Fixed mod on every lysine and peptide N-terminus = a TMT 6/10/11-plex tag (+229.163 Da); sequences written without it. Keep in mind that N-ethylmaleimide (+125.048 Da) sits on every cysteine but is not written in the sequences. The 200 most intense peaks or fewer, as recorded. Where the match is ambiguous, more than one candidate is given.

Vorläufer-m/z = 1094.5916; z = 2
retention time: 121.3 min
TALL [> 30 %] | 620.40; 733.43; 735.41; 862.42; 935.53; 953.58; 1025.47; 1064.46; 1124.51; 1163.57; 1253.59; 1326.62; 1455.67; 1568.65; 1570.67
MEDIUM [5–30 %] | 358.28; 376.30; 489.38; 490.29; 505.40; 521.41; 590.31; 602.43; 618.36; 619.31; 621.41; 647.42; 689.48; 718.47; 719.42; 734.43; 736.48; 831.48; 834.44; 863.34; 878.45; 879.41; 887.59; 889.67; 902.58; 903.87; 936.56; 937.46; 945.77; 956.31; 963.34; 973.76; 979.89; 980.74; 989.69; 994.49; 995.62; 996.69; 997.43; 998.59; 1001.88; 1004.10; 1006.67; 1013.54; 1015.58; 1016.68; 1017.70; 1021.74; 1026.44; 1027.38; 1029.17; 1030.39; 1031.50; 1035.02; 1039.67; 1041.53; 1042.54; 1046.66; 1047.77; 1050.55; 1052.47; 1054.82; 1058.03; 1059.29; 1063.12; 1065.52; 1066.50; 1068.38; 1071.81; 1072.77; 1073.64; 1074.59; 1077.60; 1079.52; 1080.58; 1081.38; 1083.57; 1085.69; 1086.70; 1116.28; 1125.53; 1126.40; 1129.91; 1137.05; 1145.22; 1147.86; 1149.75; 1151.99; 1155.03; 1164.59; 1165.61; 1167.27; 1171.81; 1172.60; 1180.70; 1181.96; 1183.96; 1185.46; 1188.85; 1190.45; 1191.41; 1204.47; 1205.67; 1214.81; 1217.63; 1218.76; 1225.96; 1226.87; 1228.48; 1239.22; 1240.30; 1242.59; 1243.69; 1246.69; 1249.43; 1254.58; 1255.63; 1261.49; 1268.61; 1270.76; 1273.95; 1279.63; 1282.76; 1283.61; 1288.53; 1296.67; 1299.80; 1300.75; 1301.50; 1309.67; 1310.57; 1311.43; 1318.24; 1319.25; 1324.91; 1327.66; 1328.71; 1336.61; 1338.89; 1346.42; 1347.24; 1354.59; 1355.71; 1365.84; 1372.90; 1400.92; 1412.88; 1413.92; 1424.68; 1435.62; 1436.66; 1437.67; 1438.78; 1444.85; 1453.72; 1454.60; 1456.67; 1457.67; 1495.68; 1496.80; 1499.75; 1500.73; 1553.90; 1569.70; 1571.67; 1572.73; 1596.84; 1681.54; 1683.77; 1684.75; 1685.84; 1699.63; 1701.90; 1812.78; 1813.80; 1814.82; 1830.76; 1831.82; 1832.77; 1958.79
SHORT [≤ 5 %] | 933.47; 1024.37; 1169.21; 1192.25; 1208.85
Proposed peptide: QFIDEYVETVDMLK (99%)
Mods: only the fixed ones | Chemical formula: C94[13C]8H160N18[15N]2O30S | Monoisotopic mass: 2187.1539 Da | Share of listed intensity explained: 51% | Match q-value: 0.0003 | Source protein: Phosphoinositide 3-kinase adapter protein 1 (Pik3ap1, Q9EQ32) | Location: 390-403 | Measured neutral mass: 2187.169 Da | Stretches of unproven order: none
What each peak is: b1 or y1-H2O (358.28), y1 (376.30), y2 (489.38), y2 13C (490.29), b2 (505.40), a3 (590.31), y3-H2O (602.43), b3 (618.36), b3 13C (619.31), y3 (620.40), y3 13C (621.41), b4 (733.43), b4 13C (734.43), y4 (735.41), y4 13C (736.48), y5 (834.44), b5 (862.42), b5 13C (863.34), y6 (935.53), y6 13C (936.56), a6 (997.43), b6 (1025.47), b6 13C (1026.44), y7 (1064.46), y7 13C (1065.52), prec-H2O++ (1085.69), b7 (1124.51), b7 13C (1125.53), y8 (1163.57), y8 13C (1164.59), b8 (1253.59), b8 13C (1254.58), y9-NH3 (1309.67), y9 (1326.62), y9 13C (1327.66), b9-H2O (1336.61), b9 (1354.59), b9 13C (1355.71), b10-H2O (1435.62), y10-H2O (1437.67), b10 (1453.72), b10 13C (1454.60), y10 (1455.67), y10 13C (1456.67), b11 (1568.65), b11 13C (1569.70), y11 (1570.67), y11 13C (1571.67), y12 (1683.77), y12 13C (1684.75), b12 (1699.63), b13 (1812.78), y13 (1830.76), y13 13C (1831.82)

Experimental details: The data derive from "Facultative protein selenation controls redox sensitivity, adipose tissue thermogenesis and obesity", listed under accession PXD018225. Sampled organism(s): Mus musculus. The peptides result from digestion with trypsin. Data were collected with CID fragmentation on LTQ Orbitrap Velos. Fragments were measured at unit resolution, so match them within 0.5 m/z.